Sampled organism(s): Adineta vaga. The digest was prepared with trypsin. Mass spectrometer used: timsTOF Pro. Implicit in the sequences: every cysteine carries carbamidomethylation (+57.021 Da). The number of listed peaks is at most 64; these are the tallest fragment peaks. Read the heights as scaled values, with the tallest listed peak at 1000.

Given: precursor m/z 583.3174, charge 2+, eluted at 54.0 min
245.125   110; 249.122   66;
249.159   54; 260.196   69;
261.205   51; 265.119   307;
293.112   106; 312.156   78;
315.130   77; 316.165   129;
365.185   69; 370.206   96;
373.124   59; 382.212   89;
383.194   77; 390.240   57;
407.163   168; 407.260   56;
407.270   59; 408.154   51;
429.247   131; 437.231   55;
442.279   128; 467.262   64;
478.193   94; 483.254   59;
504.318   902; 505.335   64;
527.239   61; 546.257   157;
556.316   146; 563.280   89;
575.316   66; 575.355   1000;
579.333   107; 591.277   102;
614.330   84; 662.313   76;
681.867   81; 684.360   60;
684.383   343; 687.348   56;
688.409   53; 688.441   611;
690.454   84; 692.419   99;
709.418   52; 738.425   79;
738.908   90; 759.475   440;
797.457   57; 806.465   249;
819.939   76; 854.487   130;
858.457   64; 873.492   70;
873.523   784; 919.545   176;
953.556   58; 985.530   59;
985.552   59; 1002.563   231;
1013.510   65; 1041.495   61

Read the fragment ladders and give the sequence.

Precursor m/z = 583.3174, charge = 2+, neutral mass = 1164.620 Da.

Take water plus a proton (19.018) as the start and read the y series from the C-terminus:
y2 260.196: +241.178 = a gap, perhaps K + L/I
y3 407.270: +147.074 = F
y4 504.318: +97.048 = P
y5 575.355: +71.037 = A
y6 688.441: +113.086 = L/I
y7 759.475: +71.034 = A
y8 873.523: +114.048 = N
y9 1002.563: +129.040 = E
From the last y ion up to MH+: 163.06 = Y

Reading the b ions from the N-terminus, with a proton (1.007) as the start:
b2 293.112: +292.105 = a gap, perhaps E + Y
b3 407.163: +114.051 = N
b4 478.193: +71.030 = A
b5 591.277: +113.084 = L/I
b6 662.313: +71.036 = A

Partial sequence: YENALAPF[241.178 Da]. Read L as L or I.

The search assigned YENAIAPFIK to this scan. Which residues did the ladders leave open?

The gap of 241.178 is IK, calculated 241.179.
Calculated mass 1164.618 Da; observed 1164.620 Da.

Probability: 0.95
Assigned peaks: 260.196 y2; 407.270 y3; 504.318 y4; 575.355 y5; 688.441 y6; 759.475 y7; 873.523 y8; 1002.563 y9; 293.112 b2; 407.163 b3; 478.193 b4; 591.277 b5; 662.313 b6; 390.240 y3-NH3; 985.530 y9-NH3; 265.119 a2; 563.280 a5; 315.130 internal ENA; 316.165 internal APF; 370.206 internal NAIA; 429.247 internal IAPF